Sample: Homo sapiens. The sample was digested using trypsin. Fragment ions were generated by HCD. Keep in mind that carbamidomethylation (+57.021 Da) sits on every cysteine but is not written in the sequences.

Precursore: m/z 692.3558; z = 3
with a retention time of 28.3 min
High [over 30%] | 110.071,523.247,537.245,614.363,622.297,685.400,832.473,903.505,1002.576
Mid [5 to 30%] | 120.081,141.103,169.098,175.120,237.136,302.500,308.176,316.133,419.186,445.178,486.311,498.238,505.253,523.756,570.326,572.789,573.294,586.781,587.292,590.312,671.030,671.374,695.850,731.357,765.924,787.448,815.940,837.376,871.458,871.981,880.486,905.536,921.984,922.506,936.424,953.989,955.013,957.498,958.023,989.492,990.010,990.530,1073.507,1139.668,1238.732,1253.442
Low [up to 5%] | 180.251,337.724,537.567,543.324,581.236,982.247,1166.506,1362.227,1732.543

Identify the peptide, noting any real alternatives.
PAM(ox)EGPHTVHVAFAGAPITR, probability 0.99

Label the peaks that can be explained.
110.071 -> immonium H, 120.081 -> immonium F, 141.103 -> a2, 169.098 -> b2, 175.120 -> y1, 237.136 -> internal-VH, 316.133 -> b3, 419.186 -> b8^2, 445.178 -> b4, 486.311 -> y4, 537.245 -> b10^2, 570.326 -> y11^2, 581.236 -> b6-H2O, 586.781 -> b11^2, 614.363 -> y6, 622.297 -> b12^2, 685.400 -> y7, 731.357 -> b14^2, 787.448 -> y15^2, 815.940 -> y16^2, 832.473 -> y8, 871.458 -> y17-H2O^2, 903.505 -> y9, 921.984 -> y18-CH4SO^2, 936.424 -> b9, 953.989 -> y18^2, 957.498 -> y19-CH4SO^2, 989.492 -> y19^2, 1002.576 -> y10